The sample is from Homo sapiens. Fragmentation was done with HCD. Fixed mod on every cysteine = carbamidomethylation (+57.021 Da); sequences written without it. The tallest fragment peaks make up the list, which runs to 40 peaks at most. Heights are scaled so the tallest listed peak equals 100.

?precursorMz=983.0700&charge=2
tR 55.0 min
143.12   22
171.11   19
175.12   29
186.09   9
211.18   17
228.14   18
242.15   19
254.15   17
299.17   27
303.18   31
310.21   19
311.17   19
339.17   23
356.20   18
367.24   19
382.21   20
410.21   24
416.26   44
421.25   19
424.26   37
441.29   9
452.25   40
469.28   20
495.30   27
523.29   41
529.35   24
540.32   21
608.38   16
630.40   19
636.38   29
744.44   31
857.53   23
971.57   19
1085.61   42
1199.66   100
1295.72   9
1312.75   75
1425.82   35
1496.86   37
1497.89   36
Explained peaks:
- y1 +R, 175.12
- y2 +Q, 303.18
- y3 +I, 416.26
- y4 +L, 529.35
- y5 +T, 630.40
- y6 +N, 744.44
- y7 +L, 857.53
- y8 +N, 971.57
- y9 +N, 1085.61
- y10 +N, 1199.66
- y11 +L, 1312.75
- y12 +I, 1425.82
- y13 +A, 1496.86
- b2 +GL, 171.11
- b3 +A, 242.15
- b4 +N, 356.20
- b5 +I, 469.28
- b6 +A, 540.32
- y11-17, 1295.72
- b4-17, 339.17
- b5-17, 452.25
- b6-17, 523.29
- b7-17, 636.38
- a2, 143.12
- a5, 441.29
- internal AN, 186.09
- internal NI, 228.14
- internal LAN, 299.17
Top candidate: GLANIAILNNNLNTLIQR, probability 99%
Theoretical neutral mass: 1964.1167 Da
Precursor error: +4.4 ppm
Matched intensity: 75%
Backbone bonds with an ion: 16 of 17
From protein: HLA class II histocompatibility antigen, DP alpha 1 chain (HLA-DPA1, P20036)
Stretches of unproven order: G1-L2